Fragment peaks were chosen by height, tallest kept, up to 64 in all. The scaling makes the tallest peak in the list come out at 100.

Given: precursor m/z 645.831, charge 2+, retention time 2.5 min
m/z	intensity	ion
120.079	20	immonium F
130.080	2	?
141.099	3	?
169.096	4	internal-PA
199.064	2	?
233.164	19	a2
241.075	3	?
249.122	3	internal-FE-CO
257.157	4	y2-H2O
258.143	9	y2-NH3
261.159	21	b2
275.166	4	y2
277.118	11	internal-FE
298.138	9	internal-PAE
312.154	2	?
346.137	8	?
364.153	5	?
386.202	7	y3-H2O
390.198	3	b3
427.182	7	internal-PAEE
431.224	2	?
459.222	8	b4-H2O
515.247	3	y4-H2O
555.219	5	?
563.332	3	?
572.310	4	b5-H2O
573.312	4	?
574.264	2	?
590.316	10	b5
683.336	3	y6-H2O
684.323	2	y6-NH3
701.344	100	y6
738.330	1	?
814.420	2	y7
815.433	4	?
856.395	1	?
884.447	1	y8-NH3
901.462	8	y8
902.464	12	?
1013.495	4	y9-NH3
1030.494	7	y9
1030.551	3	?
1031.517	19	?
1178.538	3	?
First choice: IFESLPAEEQK - 99%
Modified residues: none; Theoretical neutral mass: 1289.6503 Da; Share of listed intensity explained: 76%; Backbone bonds with an ion: 5 of 10; Precursor neutral mass: 1289.647 Da; Order not shown by the fragments: I1-F2, P6-E9, Q10-K11

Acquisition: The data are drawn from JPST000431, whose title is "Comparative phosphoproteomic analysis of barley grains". Sample conditions: organism: Hordeum vulgare; material: seed embryo; extract: phosphopeptide enrichment (HAMMOC). The digestion used trypsin. Analysis was carried out on TripleTOF 5600.